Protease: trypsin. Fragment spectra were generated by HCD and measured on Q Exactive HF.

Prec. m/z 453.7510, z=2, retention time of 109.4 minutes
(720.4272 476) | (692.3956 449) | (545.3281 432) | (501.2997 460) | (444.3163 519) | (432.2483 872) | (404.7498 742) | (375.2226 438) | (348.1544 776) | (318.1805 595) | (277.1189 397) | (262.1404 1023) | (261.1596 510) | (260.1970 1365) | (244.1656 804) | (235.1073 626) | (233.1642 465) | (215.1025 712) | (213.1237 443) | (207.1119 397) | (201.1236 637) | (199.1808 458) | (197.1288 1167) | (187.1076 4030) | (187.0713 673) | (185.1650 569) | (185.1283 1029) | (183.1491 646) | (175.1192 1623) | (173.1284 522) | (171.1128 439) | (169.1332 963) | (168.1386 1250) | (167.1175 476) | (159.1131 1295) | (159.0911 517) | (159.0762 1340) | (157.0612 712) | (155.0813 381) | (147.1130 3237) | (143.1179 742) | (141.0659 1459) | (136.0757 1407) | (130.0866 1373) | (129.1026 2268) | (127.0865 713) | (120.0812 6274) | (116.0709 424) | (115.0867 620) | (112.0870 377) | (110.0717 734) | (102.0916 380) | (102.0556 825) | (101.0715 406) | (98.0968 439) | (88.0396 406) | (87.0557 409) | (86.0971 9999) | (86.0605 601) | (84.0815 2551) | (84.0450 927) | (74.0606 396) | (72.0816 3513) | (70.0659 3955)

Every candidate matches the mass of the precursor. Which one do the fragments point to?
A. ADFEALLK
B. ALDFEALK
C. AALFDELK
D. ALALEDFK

Option A: ADFEALLK. Counting the matched b and y ions gives 5 for A, 3 for B, 2 for C and 2 for D.

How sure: 95%
Peak labels: imm. E-18 84.0450; imm. K-17 84.0815; imm. L/I 86.0971; imm. D 88.0396; imm. E 102.0556; imm. F 120.0812; y1-18 129.1026; y1-17 130.0866; y1 147.1130; a2 159.0762; b2 187.0713; y2 260.1970; FEA internal 348.1544; y4 444.3163; y6 720.4272